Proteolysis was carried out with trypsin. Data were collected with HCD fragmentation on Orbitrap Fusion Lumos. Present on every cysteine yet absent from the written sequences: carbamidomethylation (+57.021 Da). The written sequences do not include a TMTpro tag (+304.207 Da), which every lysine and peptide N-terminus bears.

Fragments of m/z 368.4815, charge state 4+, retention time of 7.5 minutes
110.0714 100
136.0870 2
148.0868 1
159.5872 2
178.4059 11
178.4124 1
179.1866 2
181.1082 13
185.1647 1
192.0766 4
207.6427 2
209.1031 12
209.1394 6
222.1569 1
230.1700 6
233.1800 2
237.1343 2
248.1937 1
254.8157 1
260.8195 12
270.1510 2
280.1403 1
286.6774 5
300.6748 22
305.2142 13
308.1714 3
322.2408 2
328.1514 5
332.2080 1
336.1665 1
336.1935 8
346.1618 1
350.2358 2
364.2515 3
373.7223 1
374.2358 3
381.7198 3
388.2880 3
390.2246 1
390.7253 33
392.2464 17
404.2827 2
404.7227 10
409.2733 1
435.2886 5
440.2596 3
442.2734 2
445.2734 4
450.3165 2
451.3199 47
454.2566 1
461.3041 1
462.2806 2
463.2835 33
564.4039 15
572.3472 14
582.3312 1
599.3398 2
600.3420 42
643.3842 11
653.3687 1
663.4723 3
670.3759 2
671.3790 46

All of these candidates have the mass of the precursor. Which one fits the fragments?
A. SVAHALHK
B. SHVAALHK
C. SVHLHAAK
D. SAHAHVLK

D, namely SAHAHVLK.

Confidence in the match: near certain
Peak identities: 110.0714 imm. H, 451.3199 y1, 671.3790 b4, 600.3420 b3, 463.2835 b2, 300.6748 b3²⁺, 392.2464 b1, 564.4039 y2, 572.3472 a3, 181.1082 int. AH-CO, 305.2142 cleaved tag, 209.1031 int. AH, 643.3842 a4, 404.7227 b5²⁺, 336.1935 b4²⁺, 209.1394 int. HV-CO, 435.2886 a2, 445.2734 b2-H2O, 663.4723 y3, 364.2515 a1, 308.1714 int. AHV, 270.1510 b5³⁺, 237.1343 int. HV, 582.3312 b3-H2O, 653.3687 b4-H2O, 346.1618 int. HAH, 280.1403 int. AHA, 454.2566 b6²⁺